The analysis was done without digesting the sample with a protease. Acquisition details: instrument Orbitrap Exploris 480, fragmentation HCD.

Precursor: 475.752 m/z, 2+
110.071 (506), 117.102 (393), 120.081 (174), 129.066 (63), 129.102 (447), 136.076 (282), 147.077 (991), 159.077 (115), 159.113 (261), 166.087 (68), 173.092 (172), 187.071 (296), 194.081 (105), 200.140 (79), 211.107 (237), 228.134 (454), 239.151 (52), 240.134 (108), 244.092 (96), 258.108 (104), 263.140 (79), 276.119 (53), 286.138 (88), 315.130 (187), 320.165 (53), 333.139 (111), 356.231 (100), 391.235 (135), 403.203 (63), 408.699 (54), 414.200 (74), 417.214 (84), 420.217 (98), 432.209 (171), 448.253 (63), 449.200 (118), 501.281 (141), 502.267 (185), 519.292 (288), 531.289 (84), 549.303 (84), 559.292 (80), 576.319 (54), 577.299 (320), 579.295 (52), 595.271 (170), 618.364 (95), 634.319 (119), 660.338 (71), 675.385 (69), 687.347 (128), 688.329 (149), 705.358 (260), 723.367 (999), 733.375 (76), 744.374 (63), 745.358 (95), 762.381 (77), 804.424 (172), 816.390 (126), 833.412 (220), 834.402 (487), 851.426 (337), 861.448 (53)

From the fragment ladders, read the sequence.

Precursor m/z 475.752, charge 2+, neutral mass 949.489 Da.

y ions in order from the C-terminus, measured from water plus a proton (19.018):
y? 147.077: +128.059 = maybe Q, or A + G; order not shown
y? 276.119: +129.042 = E
y? 333.139: +57.020 = G
y? 432.209: +99.070 = V
y? 595.271: +163.062 = Y
y? 723.367: +128.096 = K
y? 851.426: +128.059 = Q
Remainder from the last y ion to MH+: 99.07 = V

b series, N-terminal end first, starting from the mass of a proton (1.007):
b2 228.134: +227.127 = maybe A + R, or L/I + N, or Q + V; order not shown
b3 356.231: +128.097 = K
b4 519.292: +163.061 = Y
b5 618.364: +99.072 = V
b6 675.385: +57.021 = G
b7 804.424: +129.039 = E
b8 861.448: +57.024 = G
What is left from the last b ion to MH+ less water: 71.04 = A

The matching sequence is VQKYVGEGA, which has a calculated mass of 949.487 Da.

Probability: 0.99
Matched peaks:
y7: 723.367
y2: 147.077
y8-NH3: 834.402
b2: 228.134
y8: 851.426
internal-GE: 187.071
b4: 519.292
imm Y: 136.076
y7-H2O: 705.358
b2-NH3: 211.107
y8-H2O: 833.412
y4-H2O: 315.130
b4-NH3: 502.267
b7: 804.424
y5: 432.209
y6: 595.271
b4-H2O: 501.281
internal-KYV: 391.235
internal-GE-CO: 159.077
y4: 333.139
y3-H2O: 258.108
b3: 356.231
internal-GEG: 244.092
b5: 618.364
internal-VGE: 286.138
y8-H2O^2+: 417.214
internal-YV: 263.140
a2: 200.140
y5-H2O: 414.200
b6: 675.385
internal-KYVG: 448.253
y2-H2O: 129.066
y3: 276.119
b8: 861.448